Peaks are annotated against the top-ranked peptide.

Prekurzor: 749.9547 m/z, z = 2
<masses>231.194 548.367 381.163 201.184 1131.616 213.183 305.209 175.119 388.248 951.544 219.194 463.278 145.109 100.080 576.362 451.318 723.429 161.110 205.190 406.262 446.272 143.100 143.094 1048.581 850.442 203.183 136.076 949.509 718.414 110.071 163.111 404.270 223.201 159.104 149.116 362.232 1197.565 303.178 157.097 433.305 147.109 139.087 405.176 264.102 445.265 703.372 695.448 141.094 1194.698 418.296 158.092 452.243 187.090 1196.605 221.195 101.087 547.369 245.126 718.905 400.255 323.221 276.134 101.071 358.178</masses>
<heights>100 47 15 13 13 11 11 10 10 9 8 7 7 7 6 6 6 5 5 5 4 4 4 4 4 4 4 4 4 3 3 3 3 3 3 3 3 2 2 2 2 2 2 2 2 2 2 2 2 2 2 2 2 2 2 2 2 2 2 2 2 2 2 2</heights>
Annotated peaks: 451.318 (y1 +K(+304.21)); 548.367 (y2 +P); 406.262 (b1 +(+304.21)-T); 463.278 (b2 +G); 576.362 (b3 +L); 723.429 (b4 +F); 951.544 (b6 +LD); 1048.581 (b7 +P); 433.305 (y1-18); 445.265 (b2-18); 305.209 (tag ion)
Possible peptides:
1) (+304.21)-TGLFLDPK(+304.21) (confidence 99%)
Modified residues: an iTRAQ 8-plex tag on the N-terminus and an iTRAQ 8-plex tag on K8 | Bond coverage: 6 of 7 | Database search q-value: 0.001 | Precursor neutral mass: 1497.895 Da | Stretches of unproven order: L5-D6

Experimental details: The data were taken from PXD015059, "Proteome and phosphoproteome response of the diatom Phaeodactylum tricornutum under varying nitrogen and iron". This one is from Phaeodactylum tricornutum. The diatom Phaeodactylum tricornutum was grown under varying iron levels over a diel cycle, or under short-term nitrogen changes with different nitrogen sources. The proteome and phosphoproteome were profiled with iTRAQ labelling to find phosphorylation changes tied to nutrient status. Trypsin digestion, iTRAQ 8-plex labelling, fractionation, IMAC phosphopeptide enrichment for phospho runs, LC-MS/MS on LTQ Orbitrap Velos or Velos Pro. Recorded for this sample: material: cells. Protein cleavage by trypsin. Mass spectrometer: LTQ Orbitrap Velos.